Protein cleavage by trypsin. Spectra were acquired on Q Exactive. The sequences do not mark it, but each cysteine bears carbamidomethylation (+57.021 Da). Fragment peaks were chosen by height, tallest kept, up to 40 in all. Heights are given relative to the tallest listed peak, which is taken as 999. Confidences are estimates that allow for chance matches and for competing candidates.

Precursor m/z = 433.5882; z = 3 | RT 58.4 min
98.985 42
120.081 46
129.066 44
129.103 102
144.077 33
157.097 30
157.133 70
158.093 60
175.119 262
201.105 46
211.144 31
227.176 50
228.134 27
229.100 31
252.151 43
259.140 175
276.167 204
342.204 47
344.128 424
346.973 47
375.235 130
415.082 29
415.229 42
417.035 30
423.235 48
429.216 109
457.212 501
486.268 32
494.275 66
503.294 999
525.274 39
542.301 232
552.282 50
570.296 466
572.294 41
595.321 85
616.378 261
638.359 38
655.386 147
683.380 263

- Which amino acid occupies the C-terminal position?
  R, arginine.

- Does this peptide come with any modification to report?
  No reportable modification.

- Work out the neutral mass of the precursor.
  1297.743 Da, obtained as 3 × (m/z − 1.00728).

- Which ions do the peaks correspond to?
  175.119  y(1) +R
276.167  y(2) +T
375.235  y(3) +V
503.294  y(5) +AG
252.151  y(5)++
616.378  y(6) +L
211.144  b(2) +LP
457.212  b(4) +MD
570.296  b(5) +I
683.380  b(6) +L
158.093  y(1)-NH3
259.140  y(2)-NH3
415.229  y(4)-NH3
486.268  y(5)-NH3
552.282  b(5)-H2O
429.216  a(4)
542.301  a(5)
655.386  a(6)
129.066  int. AG
129.103  int. GV-CO
157.097  int. GV
201.105  int. PM-CO
227.176  int. IL
228.134  int. AGV
229.100  int. PM
342.204  int. DIL
344.128  int. PMD

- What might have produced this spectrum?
  LPMDILLAGVTR (99%)

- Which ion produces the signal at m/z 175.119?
  The peak at m/z 175.119 comes from y(1), that is, the last residue (R), charge 1+.

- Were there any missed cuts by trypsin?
  Zero.

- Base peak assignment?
  The peak at m/z 503.294 is y(5): the last 5 residues (AGVTR), charge 1+.

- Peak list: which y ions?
  y1, y2, y3, y5 and y6.